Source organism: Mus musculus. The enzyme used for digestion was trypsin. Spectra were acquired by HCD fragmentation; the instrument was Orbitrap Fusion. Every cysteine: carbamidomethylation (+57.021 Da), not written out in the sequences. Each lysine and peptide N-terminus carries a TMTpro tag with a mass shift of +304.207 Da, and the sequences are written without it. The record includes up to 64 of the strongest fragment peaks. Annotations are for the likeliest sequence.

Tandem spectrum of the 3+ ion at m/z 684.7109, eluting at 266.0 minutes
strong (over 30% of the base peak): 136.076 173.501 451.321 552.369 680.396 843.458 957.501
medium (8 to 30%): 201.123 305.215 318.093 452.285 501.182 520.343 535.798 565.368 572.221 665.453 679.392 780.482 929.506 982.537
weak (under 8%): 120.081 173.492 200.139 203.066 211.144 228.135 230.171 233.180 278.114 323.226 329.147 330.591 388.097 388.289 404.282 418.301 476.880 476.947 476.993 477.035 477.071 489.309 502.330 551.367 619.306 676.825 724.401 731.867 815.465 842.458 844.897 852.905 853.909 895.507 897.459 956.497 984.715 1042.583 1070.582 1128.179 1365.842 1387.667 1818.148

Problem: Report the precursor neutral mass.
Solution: With 1.00728 as the proton mass, (m/z − 1.00728) × 3 = 2051.111 Da.

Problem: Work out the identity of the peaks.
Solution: 552.37 = y2, 957.50 = b5, 680.40 = b3, 451.32 = y1, 136.08 = imm. Y, 843.46 = b4, 452.29 = b1, 565.37 = b2, 929.51 = a5, 318.09 = int SDD, 201.12 = int LS, 780.48 = y4, 982.54 = y6, 305.22 = tag ion, 665.45 = y3, 203.07 = int SD, 895.51 = y5, 1387.67 = b9, 228.14 = int NL, 1070.58 = b6, 278.11 = int YN, 120.08 = imm. F, 200.14 = int NL-CO, 815.47 = a4

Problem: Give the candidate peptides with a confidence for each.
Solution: FLDYNLSDDITK
Match confidence: 0.99

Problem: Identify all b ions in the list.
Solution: b1, b2, b3, b4, b5, b6 and b9.

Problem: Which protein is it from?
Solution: Mini-chromosome maintenance complex-binding protein (Mcmbp, Q8R3C0), residues 560 to 571.